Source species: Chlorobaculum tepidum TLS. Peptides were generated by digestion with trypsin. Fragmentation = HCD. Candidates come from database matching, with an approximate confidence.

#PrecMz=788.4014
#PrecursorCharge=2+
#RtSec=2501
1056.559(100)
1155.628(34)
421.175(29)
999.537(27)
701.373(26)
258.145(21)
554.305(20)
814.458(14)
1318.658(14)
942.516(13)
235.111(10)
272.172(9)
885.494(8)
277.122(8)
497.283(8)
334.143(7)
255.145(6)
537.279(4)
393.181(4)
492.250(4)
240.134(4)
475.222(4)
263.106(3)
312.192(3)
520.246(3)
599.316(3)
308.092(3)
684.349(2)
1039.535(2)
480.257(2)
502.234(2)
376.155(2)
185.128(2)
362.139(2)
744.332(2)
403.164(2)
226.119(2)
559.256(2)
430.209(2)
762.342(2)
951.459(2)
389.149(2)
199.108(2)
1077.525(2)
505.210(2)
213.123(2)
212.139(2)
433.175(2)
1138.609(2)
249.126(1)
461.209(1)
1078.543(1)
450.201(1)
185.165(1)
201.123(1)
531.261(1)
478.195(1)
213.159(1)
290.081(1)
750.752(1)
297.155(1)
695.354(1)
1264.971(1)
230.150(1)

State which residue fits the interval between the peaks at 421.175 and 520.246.
The distance between the peaks is 99.071, which fits the residue mass of valine (V), 99.068.

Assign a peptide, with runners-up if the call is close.
* SGLM(diox)VGGGAIFGPQPR | 0.90

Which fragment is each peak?
internal AI (185.13); internal PQ (226.12); a3 (230.15); internal M(diox)V-CO (235.11); b3-H2O (240.13); internal LM(diox)-CO (249.13); y2-NH3 (255.15); b3 (258.15); internal M(diox)V (263.11); y2 (272.17); internal LM(diox) (277.12); internal GLM(diox) (334.14); a4 (393.18); b4-H2O (403.16); b4 (421.18); internal FGPQ (430.21); y4-NH3 (480.26); a5 (492.25); y4 (497.28); b5-H2O (502.23); b5 (520.25); y5-NH3 (537.28); y5 (554.31); b6-H2O (559.26); y6-NH3 (684.35); y6 (701.37); b9-H2O (744.33); b9 (762.34); y7 (814.46); y8 (885.49); y9 (942.52); y10 (999.54); y11-NH3 (1039.54); y11 (1056.56); y12-NH3 (1138.61); y12 (1155.63); y13 (1318.66)